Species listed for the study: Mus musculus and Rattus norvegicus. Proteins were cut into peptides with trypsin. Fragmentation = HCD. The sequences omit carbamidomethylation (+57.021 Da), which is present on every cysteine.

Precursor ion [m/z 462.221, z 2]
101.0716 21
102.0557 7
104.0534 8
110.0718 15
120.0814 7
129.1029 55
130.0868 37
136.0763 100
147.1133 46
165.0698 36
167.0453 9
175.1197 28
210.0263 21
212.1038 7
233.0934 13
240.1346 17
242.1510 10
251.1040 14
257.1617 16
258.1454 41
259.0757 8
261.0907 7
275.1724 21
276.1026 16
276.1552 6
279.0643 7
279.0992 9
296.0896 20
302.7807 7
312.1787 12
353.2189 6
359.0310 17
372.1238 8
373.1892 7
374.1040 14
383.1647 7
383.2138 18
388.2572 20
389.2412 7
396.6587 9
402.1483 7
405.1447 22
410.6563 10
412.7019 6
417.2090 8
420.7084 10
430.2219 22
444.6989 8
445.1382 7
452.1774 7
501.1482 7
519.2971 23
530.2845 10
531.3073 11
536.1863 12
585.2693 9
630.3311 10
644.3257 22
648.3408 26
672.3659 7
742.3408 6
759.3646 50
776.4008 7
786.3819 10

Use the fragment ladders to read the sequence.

For the precursor at m/z 462.221 in charge state 2+, the neutral mass is 922.427 Da.

The y-ion series, read from the C-terminus, with a start of 19.018 (water plus a proton):
y1 147.1133: +128.0955 = K
y2 275.1724: +128.0591 = Q
y3 388.2572: +113.0848 = L/I
y4 519.2971: +131.0399 = M
y5 648.3408: +129.0437 = E
y6 776.4008: +128.0600 = Q
From the end of the y ladder to the whole peptide (MH+): 147.03 = M(+15.99)

b series, read from the N-terminus, beginning at a proton (1.007):
b2 276.1026: +275.0953 = a gap that fits M(+15.99) + Q (order open)
b3 405.1447: +129.0421 = E
b4 536.1863: +131.0416 = M
Gap from the last b ion to MH+ - H2O: 369.24 = a gap, not read here

Peptide match M(+15.99)QEMLQK; calc. mass 922.425 Da. The steps do not tell L from I, so the letters chosen there are not shown by the ladders.

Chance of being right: 99%
Peak labels: y_1 +K at 147.1133, y_2 +Q at 275.1724, y_3 +L at 388.2572, y_4 +M at 519.2971, y_5 +E at 648.3408, y_6 +Q at 776.4008, b_2 +M(+15.99)Q at 276.1026, b_3 +E at 405.1447, b_4 +M at 536.1863, y_1-18 at 129.1029, y_1-17 at 130.0868, y_2-18 at 257.1617, y_2-17 at 258.1454, y_5-18 at 630.3311, b_2-64 at 212.1038, b_2-17 at 259.0757, b_5-64 at 585.2693, precursor-64^2 at 430.2219, int MLQ at 373.1892, imm(Q) at 101.0716, imm(E) at 102.0557, imm(M) at 104.0534